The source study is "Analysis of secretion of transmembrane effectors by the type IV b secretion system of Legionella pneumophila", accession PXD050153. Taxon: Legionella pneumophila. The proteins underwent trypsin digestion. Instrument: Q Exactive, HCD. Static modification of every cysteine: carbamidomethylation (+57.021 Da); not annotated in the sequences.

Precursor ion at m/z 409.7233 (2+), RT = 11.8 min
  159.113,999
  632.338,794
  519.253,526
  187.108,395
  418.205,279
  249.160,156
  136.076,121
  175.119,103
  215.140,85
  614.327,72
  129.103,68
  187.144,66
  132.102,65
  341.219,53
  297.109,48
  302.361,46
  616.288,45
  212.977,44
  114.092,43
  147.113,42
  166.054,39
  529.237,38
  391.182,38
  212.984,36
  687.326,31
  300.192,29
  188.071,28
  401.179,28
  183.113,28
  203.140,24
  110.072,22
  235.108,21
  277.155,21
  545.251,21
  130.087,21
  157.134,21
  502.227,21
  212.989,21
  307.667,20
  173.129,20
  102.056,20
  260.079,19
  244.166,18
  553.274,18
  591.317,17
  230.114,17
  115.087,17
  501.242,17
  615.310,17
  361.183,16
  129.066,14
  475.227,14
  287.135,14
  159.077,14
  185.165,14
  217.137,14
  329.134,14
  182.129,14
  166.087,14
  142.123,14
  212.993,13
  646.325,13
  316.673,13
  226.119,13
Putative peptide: SVLTGGER
Confidence in the match: 99%
Elemental formula: C33H59N11O13 | Explained intensity: 71% | Precursor neutral mass: 817.432 Da
Matched peaks:
y1+: 175.12
y3+: 361.18
y4+: 418.21
y5+: 519.25
y6+: 632.34
y6++: 316.67
b2+: 187.11
b3+: 300.19
y2-NH3+: 287.14
y4-NH3+: 401.18
y5-H2O+: 501.24
y5-NH3+: 502.23
y6-H2O+: 614.33
y6-NH3+: 615.31
y6-H2O++: 307.67
a2+: 159.11
int(TG): 159.08
int(LT-CO): 187.14
int(LT): 215.14
immonium E: 102.06